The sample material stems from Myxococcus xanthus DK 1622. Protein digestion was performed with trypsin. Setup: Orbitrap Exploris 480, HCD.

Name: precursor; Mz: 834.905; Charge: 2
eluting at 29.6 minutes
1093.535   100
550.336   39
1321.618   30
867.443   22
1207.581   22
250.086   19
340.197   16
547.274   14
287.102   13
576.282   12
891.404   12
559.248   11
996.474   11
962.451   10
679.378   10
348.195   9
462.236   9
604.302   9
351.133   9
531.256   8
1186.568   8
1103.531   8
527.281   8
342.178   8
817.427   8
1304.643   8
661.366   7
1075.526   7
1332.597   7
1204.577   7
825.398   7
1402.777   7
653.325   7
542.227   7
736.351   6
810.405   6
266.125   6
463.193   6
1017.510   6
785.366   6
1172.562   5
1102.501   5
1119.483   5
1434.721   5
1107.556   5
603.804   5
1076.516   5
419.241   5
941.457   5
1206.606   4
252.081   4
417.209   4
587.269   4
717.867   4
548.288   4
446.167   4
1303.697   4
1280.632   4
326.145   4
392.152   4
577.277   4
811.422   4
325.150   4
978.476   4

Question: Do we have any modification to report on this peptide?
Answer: No, none to report.

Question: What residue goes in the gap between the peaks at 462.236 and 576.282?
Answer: The difference is 114.046, which corresponds to asparagine (N), residue mass 114.043.

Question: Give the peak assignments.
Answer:
y3 +HAL 340.197
y5 +PL 550.336
y6 +E 679.378
y7 +M 810.405
y8 +G 867.443
y9 +E 996.474
y10 +P 1093.535
y10++ 547.274
y11 +N 1207.581
y11++ 604.302
y12 +N 1321.618
y13 +I 1434.721
y13++ 717.867
b3 +YAI 348.195
b4 +N 462.236
b5 +N 576.282
b10 1119.483
y6-H2O 661.366
y9-H2O 978.476
y10-H2O 1075.526
b5-NH3 559.248
a5 548.288
internal NNP 326.145
internal INN 342.178
internal PLHA 419.241

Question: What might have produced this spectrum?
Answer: YAINNPEGMEPLHAL
Match confidence: high

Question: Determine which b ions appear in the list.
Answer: b3, b4, b5 and b10.